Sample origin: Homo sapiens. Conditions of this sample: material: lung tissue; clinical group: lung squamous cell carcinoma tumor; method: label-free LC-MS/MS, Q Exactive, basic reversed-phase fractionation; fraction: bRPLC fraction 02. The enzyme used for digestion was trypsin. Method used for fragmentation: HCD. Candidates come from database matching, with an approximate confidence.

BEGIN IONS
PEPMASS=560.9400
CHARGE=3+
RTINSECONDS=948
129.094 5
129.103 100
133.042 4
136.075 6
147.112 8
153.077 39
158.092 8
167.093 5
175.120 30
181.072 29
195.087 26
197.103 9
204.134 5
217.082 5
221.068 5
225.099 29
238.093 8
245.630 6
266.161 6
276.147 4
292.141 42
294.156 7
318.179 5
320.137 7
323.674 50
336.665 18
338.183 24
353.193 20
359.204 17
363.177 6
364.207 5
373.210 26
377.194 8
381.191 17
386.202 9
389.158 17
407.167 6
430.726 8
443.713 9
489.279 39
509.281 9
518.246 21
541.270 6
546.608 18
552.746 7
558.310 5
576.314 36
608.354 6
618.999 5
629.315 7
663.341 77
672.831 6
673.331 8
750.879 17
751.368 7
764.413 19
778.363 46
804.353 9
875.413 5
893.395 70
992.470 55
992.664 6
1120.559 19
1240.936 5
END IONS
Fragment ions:
175.12	y1
489.28	y5
576.31	y6
663.34	y7
778.36	y8
893.40	y9
992.47	y10
1120.56	y11
629.32	y12^2+
672.83	y13^2+
750.88	y15^2+
181.07	b1
238.09	b2
158.09	y1-NH3
558.31	y6-H2O
336.67	b6-NH3^2+
386.20	b7-NH3^2+
443.71	b8-NH3^2+
153.08	a1
197.10	internal SH-CO
225.10	internal SH
266.16	internal HK
353.19	internal SHK
381.19	internal GVSH
673.33	y13^2+ M+1
Interpretation: (carb)-HGVSHKVDDSSGSIGR
Estimated probability: 0.99
Alternatives: nothing close
Monoisotopic mass: 1679.7976 Da; Cleavages seen: 12 of 15; From protein: Glycine--tRNA ligase (GARS1, P41250); Residues: 641-656; Protein's organism: Homo sapiens